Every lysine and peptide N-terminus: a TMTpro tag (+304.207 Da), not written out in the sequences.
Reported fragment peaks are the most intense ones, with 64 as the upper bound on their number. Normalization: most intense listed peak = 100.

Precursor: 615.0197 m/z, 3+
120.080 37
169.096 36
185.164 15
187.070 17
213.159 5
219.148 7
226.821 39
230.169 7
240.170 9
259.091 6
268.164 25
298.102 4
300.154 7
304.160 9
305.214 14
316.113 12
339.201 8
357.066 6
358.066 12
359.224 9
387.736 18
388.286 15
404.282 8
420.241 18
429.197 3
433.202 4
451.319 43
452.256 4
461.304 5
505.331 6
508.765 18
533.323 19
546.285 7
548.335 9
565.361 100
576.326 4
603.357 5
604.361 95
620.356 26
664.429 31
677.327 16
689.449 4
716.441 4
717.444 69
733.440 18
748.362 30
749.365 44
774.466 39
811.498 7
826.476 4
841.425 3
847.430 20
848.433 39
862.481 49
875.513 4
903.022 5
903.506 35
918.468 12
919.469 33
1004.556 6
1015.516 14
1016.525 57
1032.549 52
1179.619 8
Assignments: [(451.319, "y1 +K"), (565.361, "y2 +N"), (664.429, "y3 +V"), (811.498, "y4 +F"), (420.241, "b1 +D"), (533.323, "b2 +I"), (604.361, "b3 +A"), (717.444, "b4 +L"), (774.466, "b5 +G"), (903.506, "b6 +E"), (1032.549, "b7 +E"), (1179.619, "b8 +F"), (548.335, "y2-NH3"), (505.331, "a2"), (689.449, "a4"), (875.513, "a6"), (1004.556, "a7"), (187.070, "int. GE"), (259.091, "int. EE"), (298.102, "int. GEE-H2O"), (300.154, "int. LGE"), (316.113, "int. GEE"), (429.197, "int. LGEE"), (120.080, "immonium F"), (305.214, "tag ion")]
Peptide call: DIALGEEFVNK (confidence 0.99)
Modified residues: only the fixed ones
Elemental formula: C71[13C]14H137N15[15N]4O25
Calculated mass: 1842.0384 Da
Mass error: -0.6 ppm
Matched intensity: 50%
Bond coverage: 10 of 10
Stretches of unproven order: none

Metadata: enzyme=trypsin. Spectra were acquired on Orbitrap Fusion Lumos.